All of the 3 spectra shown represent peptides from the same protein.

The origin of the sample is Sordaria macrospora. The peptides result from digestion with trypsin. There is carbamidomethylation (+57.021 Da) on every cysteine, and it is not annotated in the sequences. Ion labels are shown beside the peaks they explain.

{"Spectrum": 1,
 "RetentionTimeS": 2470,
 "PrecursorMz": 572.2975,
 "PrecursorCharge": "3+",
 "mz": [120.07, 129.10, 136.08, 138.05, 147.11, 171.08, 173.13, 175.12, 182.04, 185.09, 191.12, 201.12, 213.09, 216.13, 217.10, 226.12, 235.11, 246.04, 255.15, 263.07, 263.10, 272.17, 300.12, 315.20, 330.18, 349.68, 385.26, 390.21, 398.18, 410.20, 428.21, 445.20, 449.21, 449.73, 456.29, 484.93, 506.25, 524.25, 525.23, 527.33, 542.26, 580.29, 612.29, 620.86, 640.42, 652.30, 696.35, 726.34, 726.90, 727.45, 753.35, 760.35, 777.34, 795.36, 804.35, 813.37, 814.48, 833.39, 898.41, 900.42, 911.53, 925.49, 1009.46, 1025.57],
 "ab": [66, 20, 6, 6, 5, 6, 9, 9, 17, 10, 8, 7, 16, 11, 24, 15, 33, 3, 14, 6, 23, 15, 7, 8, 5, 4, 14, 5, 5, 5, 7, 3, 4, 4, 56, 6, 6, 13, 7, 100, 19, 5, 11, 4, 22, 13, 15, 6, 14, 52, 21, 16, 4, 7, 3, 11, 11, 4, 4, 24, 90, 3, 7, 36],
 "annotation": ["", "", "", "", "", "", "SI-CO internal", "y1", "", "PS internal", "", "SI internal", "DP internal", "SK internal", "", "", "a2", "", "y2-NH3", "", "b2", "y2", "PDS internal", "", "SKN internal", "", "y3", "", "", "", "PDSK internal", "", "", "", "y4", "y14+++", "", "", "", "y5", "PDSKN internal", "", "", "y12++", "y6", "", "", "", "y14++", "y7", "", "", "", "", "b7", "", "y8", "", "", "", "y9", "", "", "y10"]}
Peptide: FDPDSKNPSSIAALPR
Probability correct: 99%

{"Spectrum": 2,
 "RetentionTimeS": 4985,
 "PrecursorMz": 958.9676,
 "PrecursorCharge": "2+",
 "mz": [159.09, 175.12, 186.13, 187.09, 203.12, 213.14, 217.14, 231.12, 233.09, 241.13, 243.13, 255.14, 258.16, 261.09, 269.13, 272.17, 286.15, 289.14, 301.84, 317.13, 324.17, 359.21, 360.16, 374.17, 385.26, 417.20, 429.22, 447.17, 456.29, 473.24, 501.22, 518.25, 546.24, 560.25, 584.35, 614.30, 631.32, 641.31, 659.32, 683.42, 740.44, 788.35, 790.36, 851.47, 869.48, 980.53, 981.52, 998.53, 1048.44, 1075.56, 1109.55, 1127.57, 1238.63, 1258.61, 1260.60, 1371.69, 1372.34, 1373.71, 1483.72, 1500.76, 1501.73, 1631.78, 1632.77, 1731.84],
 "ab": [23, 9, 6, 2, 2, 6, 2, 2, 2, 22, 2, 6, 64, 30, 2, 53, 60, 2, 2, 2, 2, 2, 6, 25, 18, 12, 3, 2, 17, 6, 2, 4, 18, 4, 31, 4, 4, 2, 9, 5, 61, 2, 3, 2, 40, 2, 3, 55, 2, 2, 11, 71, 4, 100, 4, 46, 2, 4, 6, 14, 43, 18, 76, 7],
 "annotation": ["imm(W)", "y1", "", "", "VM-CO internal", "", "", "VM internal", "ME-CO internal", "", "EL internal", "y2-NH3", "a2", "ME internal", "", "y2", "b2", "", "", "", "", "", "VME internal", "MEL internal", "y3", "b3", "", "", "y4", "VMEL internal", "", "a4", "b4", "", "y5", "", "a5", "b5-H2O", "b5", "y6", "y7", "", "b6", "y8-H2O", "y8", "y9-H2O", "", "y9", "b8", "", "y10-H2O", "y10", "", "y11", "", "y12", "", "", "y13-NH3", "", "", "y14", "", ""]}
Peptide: WVMELMEEEGVQALPR
Probability correct: 99%

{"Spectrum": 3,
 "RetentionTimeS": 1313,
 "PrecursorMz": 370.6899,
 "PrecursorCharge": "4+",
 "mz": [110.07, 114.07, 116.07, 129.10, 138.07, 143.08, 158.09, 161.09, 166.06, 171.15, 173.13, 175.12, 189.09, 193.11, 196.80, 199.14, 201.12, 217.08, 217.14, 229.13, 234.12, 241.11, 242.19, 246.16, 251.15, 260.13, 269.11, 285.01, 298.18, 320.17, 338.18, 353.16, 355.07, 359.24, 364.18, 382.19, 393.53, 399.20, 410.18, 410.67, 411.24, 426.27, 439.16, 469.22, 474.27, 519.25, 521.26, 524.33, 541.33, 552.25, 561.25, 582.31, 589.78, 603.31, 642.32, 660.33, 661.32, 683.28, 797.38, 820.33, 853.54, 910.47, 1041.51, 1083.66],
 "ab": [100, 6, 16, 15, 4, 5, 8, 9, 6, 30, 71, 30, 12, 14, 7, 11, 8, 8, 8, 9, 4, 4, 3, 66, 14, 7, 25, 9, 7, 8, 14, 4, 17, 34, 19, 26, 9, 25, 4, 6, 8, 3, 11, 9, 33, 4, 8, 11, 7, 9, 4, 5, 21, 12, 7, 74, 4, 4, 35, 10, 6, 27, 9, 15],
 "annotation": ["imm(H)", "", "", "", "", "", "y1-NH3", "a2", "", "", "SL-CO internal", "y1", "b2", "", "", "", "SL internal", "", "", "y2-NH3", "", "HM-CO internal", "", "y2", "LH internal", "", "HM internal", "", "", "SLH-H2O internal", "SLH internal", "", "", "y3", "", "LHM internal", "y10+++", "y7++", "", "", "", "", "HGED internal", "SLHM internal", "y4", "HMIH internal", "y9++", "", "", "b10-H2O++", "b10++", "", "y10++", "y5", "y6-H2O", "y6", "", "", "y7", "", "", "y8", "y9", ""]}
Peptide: TSLHMIHGEDIAR
Probability correct: 99%

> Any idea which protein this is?
NAD(P)-binding domain-containing protein (SMACR_05872, A0A8S8ZKC5).

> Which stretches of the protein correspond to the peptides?
FDPDSKNPSSIAALPR (53-68), TSLHMIHGEDIAR (218-230), WVMELMEEEGVQALPR (303-318).

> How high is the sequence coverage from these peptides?
Out of 350 residues, 45; that is 13%.